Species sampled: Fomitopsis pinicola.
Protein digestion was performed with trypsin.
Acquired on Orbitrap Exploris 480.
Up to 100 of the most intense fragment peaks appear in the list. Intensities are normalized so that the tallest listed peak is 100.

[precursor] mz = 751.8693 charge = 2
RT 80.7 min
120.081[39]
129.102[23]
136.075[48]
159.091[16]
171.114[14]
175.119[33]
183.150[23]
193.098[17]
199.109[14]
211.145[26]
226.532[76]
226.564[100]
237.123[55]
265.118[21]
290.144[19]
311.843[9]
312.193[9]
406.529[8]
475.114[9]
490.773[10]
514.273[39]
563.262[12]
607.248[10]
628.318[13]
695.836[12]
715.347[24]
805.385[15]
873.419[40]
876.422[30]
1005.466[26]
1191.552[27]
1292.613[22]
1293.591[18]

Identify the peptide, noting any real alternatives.
LPTWEALEEQMR, probability 99%

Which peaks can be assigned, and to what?
159.091 [Imm-W] | 175.119 [y1] | 183.150 [a2] | 211.145 [b2] | 312.193 [b3] | 563.262 [y4] | 805.385 [y6] | 876.422 [y7] | 1005.466 [y8] | 1191.552 [y9] | 1292.613 [y10]